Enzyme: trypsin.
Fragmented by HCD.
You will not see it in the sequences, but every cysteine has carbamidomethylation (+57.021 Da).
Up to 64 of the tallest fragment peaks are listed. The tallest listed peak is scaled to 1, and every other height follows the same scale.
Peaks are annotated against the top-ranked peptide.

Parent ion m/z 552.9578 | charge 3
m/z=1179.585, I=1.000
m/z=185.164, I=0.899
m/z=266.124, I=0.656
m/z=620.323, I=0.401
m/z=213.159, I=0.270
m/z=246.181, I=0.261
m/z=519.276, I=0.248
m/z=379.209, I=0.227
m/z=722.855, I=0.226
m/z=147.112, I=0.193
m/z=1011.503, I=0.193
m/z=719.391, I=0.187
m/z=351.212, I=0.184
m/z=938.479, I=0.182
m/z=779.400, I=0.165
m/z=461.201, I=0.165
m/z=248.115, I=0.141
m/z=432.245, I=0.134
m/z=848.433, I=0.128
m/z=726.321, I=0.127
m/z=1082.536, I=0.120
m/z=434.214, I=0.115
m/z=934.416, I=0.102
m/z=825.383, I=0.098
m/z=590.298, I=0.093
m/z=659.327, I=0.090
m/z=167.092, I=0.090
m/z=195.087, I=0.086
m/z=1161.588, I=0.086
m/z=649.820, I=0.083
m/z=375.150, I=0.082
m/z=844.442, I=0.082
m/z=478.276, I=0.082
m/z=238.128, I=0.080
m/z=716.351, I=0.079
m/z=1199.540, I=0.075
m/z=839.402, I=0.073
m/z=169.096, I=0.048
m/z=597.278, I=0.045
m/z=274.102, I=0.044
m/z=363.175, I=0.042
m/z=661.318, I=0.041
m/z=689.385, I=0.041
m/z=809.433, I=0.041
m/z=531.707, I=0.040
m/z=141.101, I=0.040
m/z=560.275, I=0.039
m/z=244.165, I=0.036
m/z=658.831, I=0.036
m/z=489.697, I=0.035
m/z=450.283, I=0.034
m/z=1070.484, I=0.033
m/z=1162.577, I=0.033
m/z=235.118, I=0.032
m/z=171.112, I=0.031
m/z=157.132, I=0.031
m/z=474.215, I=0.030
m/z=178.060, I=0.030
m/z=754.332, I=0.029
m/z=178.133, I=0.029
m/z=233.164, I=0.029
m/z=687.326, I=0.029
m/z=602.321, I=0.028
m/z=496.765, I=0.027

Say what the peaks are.
y1 = 147.112, y2 = 246.181, y4 = 432.245, y5 = 519.276, y6 = 620.323, y7 = 719.391, y8 = 848.433, y9 = 1011.503, y10 = 1082.536, y11 = 1179.585, y11^2+ = 590.298, y12^2+ = 658.831, y14^2+ = 722.855, y15^2+ = 779.400, b2 = 213.159, b5 = 478.276, b8 = 809.433, b9 = 938.479, y11-18 = 1161.588, y12-18^2+ = 649.820, a2 = 185.164, a5 = 450.283, int PA-28 = 141.101, int GH-28 = 167.092, int PA = 169.096, int GH = 195.087, int HP = 235.118, int AGH = 266.124, int SGE = 274.102, int AGHP = 363.175, int TSGE = 375.150, int LAGH = 379.209, int PAYE = 461.201, int PAYEV = 560.275, int PAYEVT = 661.318

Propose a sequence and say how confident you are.
VLAGHPAYEVTSGEVK (high)

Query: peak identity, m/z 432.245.
The identity of the m/z 432.245 peak is y4: the last 4 residues (GEVK), charge 1+.

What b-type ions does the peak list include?
b2, b5, b8 and b9.